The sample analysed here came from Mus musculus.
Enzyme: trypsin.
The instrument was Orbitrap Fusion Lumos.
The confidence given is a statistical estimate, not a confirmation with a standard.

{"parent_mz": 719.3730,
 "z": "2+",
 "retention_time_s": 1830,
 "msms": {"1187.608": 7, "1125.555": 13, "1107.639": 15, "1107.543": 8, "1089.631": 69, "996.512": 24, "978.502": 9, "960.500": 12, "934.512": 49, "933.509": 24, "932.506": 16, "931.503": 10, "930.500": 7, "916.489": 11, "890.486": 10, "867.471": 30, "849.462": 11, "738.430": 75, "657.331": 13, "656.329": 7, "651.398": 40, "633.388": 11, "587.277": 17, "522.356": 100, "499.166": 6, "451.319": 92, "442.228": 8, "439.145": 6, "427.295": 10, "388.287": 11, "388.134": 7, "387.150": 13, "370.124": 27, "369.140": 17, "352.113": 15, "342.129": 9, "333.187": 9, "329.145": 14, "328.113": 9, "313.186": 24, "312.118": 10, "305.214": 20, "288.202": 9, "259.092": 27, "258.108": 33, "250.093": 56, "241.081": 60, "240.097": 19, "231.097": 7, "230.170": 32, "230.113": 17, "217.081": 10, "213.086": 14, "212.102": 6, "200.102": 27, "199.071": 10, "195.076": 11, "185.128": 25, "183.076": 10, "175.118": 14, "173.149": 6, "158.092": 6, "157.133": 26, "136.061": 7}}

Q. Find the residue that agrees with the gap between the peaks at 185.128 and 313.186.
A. A gap of 128.058 fits glutamine (Q), residue mass 128.059.

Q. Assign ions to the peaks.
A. {"y1": 451.319, "y2": 522.356, "y3": 651.398, "y4": 738.430, "y5": 867.471, "y6": 996.512, "y7": 1125.555, "b2": 185.128, "b3": 313.186, "b4": 442.228, "y3-H2O": 633.388, "y5-H2O": 849.462, "y6-H2O": 978.502, "y7-H2O": 1107.543, "a2": 157.133, "int AQE": 329.145, "int QEE-H2O": 369.140, "int EEE-H2O": 370.124, "int QEE": 387.150, "int EEE": 388.134, "tag ion": 305.214}

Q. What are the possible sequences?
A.
#1 LAQEEESEAK[TMTpro]: 0.99

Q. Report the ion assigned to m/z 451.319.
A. m/z 451.319 is labelled y1, which refers to the last residue (K), charge 1+.

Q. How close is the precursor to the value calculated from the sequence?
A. Expected m/z 719.3732; deviation -0.3 ppm.

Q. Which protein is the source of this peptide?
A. Pescadillo homolog (Pes1, Q9EQ61), residues 520 to 529.

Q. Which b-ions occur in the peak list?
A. b2, b3 and b4.